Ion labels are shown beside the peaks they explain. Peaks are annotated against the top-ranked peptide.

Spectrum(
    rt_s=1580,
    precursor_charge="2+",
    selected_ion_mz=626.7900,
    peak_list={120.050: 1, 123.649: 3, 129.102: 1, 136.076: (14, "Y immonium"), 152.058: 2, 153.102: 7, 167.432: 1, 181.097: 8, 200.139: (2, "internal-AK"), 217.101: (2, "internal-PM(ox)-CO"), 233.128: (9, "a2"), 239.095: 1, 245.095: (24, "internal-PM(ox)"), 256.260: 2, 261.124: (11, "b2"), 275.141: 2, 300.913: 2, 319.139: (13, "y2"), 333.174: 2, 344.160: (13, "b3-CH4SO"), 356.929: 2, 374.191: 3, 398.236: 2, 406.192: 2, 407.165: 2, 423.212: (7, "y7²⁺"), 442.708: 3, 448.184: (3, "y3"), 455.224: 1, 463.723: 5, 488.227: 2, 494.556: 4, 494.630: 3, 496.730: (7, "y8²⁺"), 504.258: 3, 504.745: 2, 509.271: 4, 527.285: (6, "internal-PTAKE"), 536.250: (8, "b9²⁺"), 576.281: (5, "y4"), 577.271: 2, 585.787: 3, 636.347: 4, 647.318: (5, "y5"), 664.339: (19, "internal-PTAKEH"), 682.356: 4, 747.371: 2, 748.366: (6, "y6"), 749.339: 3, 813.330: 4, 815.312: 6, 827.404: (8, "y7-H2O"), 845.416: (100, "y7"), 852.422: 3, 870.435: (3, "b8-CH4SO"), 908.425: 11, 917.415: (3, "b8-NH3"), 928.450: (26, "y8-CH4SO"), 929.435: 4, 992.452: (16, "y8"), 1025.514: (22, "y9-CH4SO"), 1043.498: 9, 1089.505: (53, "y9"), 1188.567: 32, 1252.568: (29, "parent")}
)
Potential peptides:
  YPM(ox)PTAKEHY | near certain
Calculated mass: 1251.5594 Da | Matched intensity: 73% | Bonds covered: 9 of 9 | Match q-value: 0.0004 | Protein match: Ankyrin repeat domain-containing protein 17 (ANKRD17, O75179) | Measured neutral mass: 1251.565 Da

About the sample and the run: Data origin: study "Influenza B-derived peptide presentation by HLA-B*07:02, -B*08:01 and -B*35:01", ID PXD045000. The sample is from Homo sapiens. Sample conditions: strain: C1R.B*35:01; material: B-lymphoblastoid cells; genotype: transfected with HLA-B*35:01; treatment: uninfected; extract: HLA class I peptides immunopurified with W6/32 antibody; fraction: pool 2. No protease step here; the peptides were measured undigested. Spectrometer: Q Exactive.